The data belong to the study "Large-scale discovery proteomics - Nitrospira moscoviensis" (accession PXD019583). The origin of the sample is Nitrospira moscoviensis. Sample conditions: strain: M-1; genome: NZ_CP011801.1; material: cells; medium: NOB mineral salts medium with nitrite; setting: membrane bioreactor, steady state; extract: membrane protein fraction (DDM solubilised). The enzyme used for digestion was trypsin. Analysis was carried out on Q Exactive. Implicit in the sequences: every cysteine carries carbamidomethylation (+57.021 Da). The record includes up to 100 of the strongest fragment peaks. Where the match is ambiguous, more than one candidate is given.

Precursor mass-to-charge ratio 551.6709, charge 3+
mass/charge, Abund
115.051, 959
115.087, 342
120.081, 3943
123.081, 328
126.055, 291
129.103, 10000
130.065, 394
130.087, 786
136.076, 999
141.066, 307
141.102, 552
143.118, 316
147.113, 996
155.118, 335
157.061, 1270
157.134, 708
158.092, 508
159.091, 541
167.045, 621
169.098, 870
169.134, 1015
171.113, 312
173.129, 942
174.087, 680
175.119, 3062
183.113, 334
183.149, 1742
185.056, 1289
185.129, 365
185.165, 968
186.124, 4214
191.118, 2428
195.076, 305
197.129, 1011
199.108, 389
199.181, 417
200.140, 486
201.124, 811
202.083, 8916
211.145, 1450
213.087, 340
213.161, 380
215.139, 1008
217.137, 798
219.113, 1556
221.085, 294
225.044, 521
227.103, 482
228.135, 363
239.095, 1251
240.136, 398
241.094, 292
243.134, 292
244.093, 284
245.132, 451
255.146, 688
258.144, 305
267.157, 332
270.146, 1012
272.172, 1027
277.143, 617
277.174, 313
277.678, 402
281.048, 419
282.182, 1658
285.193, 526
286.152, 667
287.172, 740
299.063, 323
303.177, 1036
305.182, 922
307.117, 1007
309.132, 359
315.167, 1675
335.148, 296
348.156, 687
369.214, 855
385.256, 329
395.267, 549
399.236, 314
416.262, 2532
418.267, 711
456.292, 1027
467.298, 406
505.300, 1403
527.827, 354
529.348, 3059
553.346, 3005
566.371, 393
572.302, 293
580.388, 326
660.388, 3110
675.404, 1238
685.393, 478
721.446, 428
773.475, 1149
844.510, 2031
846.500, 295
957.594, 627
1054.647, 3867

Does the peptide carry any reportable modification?
None to report.

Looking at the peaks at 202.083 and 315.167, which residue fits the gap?
Spacing 113.084 -> leucine or isoleucine (L/I), residue mass 113.084.

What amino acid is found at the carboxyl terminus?
That is arginine (R).

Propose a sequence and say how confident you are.
SNIVGKPLALMLLQR
Assignment confidence: 99%

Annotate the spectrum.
{"158.092": "y1-17", "174.087": "a2", "175.119": "y1", "185.056": "b2-17", "202.083": "b2", "282.182": "int(PLA)", "285.193": "int(VGK)", "286.152": "y2-17", "287.172": "a3", "303.177": "y2", "315.167": "b3", "395.267": "int(PLAL)", "399.236": "y3-17", "416.262": "y3", "527.827": "y9(2+)", "529.348": "y4", "660.388": "y5", "773.475": "y6", "844.510": "y7", "957.594": "y8", "1054.647": "y9"}

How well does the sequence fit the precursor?
The deviation from the calculated m/z of 551.6675 is +6.1 ppm.